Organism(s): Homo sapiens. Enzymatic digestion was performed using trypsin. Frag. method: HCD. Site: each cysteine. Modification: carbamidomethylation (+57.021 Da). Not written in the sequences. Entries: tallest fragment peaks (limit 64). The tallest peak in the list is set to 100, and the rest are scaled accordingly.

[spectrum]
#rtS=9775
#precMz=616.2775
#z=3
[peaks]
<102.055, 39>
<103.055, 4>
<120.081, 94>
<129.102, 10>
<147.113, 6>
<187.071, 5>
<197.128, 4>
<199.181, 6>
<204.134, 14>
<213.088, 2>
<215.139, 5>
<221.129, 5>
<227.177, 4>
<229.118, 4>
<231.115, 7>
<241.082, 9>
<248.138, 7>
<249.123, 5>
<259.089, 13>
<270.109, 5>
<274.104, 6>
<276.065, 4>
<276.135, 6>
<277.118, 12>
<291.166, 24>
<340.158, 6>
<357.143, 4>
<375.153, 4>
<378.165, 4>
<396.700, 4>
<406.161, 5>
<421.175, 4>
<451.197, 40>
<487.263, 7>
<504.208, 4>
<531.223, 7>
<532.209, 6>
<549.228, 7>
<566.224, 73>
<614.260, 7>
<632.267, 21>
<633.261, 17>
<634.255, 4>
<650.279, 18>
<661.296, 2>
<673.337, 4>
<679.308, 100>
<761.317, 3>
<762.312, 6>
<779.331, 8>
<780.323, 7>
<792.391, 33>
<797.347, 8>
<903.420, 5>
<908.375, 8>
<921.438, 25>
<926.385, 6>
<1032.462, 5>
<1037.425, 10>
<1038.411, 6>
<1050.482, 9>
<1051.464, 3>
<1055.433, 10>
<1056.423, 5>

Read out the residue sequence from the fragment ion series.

The neutral mass of the precursor (m/z 616.2775, 3+) is 1845.811 Da.

The y ions, taken from the C-terminus, build up from water plus a proton (19.018):
y1 147.113: +128.095 = K
y2 204.134: +57.021 = G
y3 291.166: +87.032 = S
y4 451.197: +160.031 = C(+57.02)
y5 566.224: +115.027 = D
y6 679.308: +113.084 = L/I
y7 792.391: +113.083 = L/I
y8 921.438: +129.047 = E
y9 1050.482: +129.044 = E
The gap from the last y ion to the whole peptide (MH+) is 796.34, which corresponds to residues left unassigned

Reading the b ions from the N-terminus, with a proton (1.007) as the start:
b2 276.135: +275.128 = perhaps F + Q, or K + M(+15.99) (order unknown)
b? 549.228: +273.093 = perhaps S + W (order unknown)
b? 650.279: +101.051 = T
b? 797.347: +147.068 = F
b? 926.385: +129.038 = E
b? 1055.433: +129.048 = E

Combined: [gap 275.128][gap 273.093]TFEELLDCSGK. These steps give only the mass of each gap. L = Leu or Ile.

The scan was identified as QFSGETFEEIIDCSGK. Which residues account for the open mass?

- QF: calculated 275.127, observed 275.128
- SGE: calculated 273.096, observed 273.093
Whole peptide: calculated 1845.809 Da, measured 1845.811.

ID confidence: 0.99
Matched peaks:
y6 679.308
imm(F) 120.081
y5 566.224
y4 451.197
imm(E) 102.055
y7 792.391
y8 921.438
y3 291.166
b6-H2O 632.267
b6 650.279
y2 204.134
FE internal 277.118
b9 1055.433
y1-H2O 129.102
b9-H2O 1037.425
y9 1050.482
b7 797.347
b7-H2O 779.331
b8-H2O 908.375
a2 248.138
b5 549.228
b7-NH3 780.323
b5-H2O 531.223
TF-H2O internal 231.115
II-CO internal 199.181
y1 147.113
y6 2+ 340.158
SGE internal 274.104
b8 926.385
b5-NH3 532.209
b2 276.135
b9-NH3 1038.411
y8-H2O 903.420
TF internal 249.123
GE internal 187.071
FEE internal 406.161
y9-H2O 1032.462
TF-CO internal 221.129
FSGE internal 421.175
y7 2+ 396.700
ID internal 229.118
SGET internal 375.153
ETF internal 378.165
DC internal 276.065
II internal 227.177
y6-H2O 661.296